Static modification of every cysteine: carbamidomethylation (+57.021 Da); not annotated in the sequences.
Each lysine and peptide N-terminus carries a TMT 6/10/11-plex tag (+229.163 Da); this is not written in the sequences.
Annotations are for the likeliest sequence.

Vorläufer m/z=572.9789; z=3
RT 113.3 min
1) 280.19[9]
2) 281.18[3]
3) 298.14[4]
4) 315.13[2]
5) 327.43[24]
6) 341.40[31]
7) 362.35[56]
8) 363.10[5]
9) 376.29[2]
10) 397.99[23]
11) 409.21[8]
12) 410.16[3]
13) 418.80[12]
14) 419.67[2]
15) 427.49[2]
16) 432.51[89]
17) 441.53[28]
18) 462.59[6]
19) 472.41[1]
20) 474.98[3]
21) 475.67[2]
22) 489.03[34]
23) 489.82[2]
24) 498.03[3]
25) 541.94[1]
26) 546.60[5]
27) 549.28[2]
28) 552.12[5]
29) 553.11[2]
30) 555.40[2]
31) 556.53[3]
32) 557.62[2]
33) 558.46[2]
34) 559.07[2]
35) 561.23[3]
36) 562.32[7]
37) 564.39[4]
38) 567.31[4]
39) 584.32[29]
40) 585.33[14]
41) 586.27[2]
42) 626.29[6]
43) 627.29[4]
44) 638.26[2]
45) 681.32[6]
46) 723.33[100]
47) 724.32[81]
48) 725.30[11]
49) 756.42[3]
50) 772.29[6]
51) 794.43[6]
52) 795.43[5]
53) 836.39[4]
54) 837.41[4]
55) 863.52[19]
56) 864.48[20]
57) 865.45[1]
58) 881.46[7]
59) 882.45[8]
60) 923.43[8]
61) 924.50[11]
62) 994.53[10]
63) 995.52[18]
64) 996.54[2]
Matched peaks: 409.21: y3 | 626.29: y5 | 723.33: y6 | 362.35: y6++ | 836.39: y7 | 418.80: y7++ | 923.43: y8 | 584.32: b3 | 681.32: b4 | 341.40: b4++ | 794.43: b5 | 881.46: b6 | 441.53: b6++ | 994.53: b7 | 863.52: b6-H2O | 432.51: b6-H2O++ | 489.03: b7-H2O++ | 410.16: y3 isotope | 585.33: b3 isotope
Ranking: {"APWPLSLPGCPHR": "very high, 99%"}
Elemental formula: C76[13C]4H122N21[15N]O18S; Calculated mass: 1715.9133 Da; Precursor error: +0.9 ppm; Explained intensity: 60%; Bonds covered: 7 of 12; Source protein: Lysosomal acid phosphatase (ACP2, P11117); Protein positions: 336-348; Organism: Homo sapiens; Residues whose order the peaks leave open: A1-W3, G9-C10, P11-R13

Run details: Sample species: Homo sapiens. Experimental condition: run type: fraction series; strain: Jurkat; material: cells; health: T-cell acute lymphoblastic leukemia cell line; time: 4 hours; tmt channels: vehicle (DMSO) x3, ALV1 1 µM, ALV2 1 µM; fraction: 6. Protein cleavage by trypsin. Fragmentation by CID; spectra measured on Orbitrap Fusion Lumos. MS2 resolution: low (0.5 m/z tolerance).